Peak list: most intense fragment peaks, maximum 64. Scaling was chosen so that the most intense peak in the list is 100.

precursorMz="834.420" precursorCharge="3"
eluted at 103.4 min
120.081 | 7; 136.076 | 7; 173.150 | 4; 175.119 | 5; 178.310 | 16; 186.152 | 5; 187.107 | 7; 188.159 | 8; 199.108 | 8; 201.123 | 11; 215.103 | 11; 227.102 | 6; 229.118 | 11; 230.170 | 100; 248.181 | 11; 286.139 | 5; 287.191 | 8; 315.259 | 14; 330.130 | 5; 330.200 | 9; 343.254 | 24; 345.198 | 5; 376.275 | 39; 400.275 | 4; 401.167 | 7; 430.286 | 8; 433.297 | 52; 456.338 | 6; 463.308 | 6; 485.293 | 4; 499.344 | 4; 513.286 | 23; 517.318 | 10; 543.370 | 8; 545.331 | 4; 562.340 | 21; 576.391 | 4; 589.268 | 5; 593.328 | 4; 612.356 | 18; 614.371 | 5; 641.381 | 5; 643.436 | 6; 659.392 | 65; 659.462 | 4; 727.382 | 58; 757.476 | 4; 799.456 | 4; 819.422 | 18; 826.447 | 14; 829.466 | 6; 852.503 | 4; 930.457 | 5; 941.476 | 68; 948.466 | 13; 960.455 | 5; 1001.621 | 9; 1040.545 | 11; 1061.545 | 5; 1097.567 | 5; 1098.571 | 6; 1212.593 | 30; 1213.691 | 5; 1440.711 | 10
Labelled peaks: 376.28 y1 +K(tmt), 433.30 y2 +G, 562.34 y3 +E, 659.39 y4 +P, 330.20 y4++, 819.42 y5 +C(cam), 948.47 y6 +E, 1061.55 y7 +I, 287.19 b1 +(tmt)-G, 513.29 b3 +PE, 612.36 b4 +V, 727.38 b5 +D, 826.45 b6 +V, 941.48 b7 +D, 1040.55 b8 +V, 1097.57 b9 +G, 1212.59 b10 +D, 1440.71 b12 +ID, 641.38 y4-H2O, 930.46 y6-H2O, 485.29 a3, 187.11 int. VD-CO, 199.11 int. PE-CO, 201.12 int. EV-CO, 215.10 int. VD, 227.10 int. PE, 229.12 int. EV, 286.14 int. GDI, 330.13 int. DVD, 401.17 int. GDID, 230.17 whole tag, 1098.57 b9 M+1
Peptide call: (tmt)-GPEVDVDVGDIDIEC(cam)PEGK(tmt), 99%
Modifications: a TMT 6/10/11-plex tag on the N-terminus, carbamidomethylation on C15 and a TMT 6/10/11-plex tag on K19 | Theoretical neutral mass: 2500.2409 Da | Explained intensity: 74% | Backbone bonds with an ion: 16 of 18 | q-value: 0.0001 | Protein: AHNAK nucleoprotein (Ahnak, E9Q616) | Species: Mus musculus | Observed mass: 2500.238 Da | Order taken from the database: P2-E3, I11-D12
Further peaks fit a co-eluting peptide: (tmt)-GIVDQSQQAYQEAFEISK(tmt) (3+, m/z 833.78): 400.28 b2, 463.31 y2, 499.34 b3, 576.39 y3, 614.37 b4, 829.47 b6, 852.50 y5

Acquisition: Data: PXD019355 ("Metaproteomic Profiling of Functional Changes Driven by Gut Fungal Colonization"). The sample under study is from Mus musculus. Experimental condition: material: jejunal tissue. Protease for the digest: trypsin. The instrument was Orbitrap Fusion Lumos, and the fragmentation method was HCD.